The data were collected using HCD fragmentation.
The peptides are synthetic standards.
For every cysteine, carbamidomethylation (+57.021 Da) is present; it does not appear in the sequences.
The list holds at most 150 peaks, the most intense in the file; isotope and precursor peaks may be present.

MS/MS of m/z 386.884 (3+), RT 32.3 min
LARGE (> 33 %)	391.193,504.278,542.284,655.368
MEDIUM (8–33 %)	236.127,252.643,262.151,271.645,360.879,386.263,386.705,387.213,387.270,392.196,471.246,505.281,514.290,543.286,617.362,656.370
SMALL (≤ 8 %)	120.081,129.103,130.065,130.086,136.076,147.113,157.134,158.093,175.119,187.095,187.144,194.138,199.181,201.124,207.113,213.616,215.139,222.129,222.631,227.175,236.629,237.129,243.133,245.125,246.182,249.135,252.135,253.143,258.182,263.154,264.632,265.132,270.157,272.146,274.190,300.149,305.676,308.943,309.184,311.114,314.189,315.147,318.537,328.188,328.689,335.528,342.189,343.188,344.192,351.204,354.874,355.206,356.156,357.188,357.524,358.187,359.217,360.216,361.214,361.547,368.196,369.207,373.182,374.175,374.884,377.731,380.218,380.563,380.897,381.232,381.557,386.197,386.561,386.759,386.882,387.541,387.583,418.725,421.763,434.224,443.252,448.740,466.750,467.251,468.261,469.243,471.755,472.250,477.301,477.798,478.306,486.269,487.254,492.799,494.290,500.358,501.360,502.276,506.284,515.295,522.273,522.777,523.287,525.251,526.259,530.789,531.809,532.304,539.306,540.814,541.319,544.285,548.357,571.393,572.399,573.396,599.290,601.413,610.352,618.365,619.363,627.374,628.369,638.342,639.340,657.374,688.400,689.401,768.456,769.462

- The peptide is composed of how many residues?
  Length: 9 residues.

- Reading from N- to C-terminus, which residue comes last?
  R, that is, arginine.

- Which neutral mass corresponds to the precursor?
  Evaluating 3 × (m/z − 1.00728) gives 1157.630 Da.

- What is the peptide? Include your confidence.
  RWQALLESR (confidence 99%)

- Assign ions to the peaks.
  504.28: y4
542.28: b4
391.19: y3
655.37: b5
471.25: b3
543.29: b4 M+1
262.15: y2
505.28: y4 M+1
617.36: y5
236.13: b3++
656.37: b5 M+1
271.65: b4++
252.64: y4++
392.20: y3 M+1
514.29: a4
343.19: b2
472.25: b3 M+1
688.40: y6
386.88: p+++
618.37: y5 M+1
373.18: y3-H2O
175.12: y1
627.37: a5
272.15: b4++ M+1
199.18: int. LL-CO
506.28: y4 M+2
544.29: b4 M+2
309.18: y5++
515.30: a4 M+1
328.19: b5++
236.63: b3++ M+1
638.34: b5-NH3
486.27: y4-H2O
768.46: b6
253.14: y4++ M+1
263.15: y2 M+1
689.40: y6 M+1
243.13: int. LE
215.14: int. LE-CO
657.37: b5 M+2
227.18: int. LL
187.10: y3-H2O++
344.19: b2 M+1
245.13: y2-NH3
487.25: y4-NH3
639.34: b5-NH3 M+1
769.46: b6 M+1
328.69: b5++ M+1
443.25: a3
158.09: y1-NH3
619.36: y5 M+2
237.13: b3++ M+2
315.15: int. WQ

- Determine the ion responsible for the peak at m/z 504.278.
  mz=504.278; ion=y4; description=the last 4 residues (LESR), charge 1+

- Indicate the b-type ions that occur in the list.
  b2, b3, b4, b5 and b6.

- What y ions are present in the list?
  y1, y2, y3, y4, y5 and y6.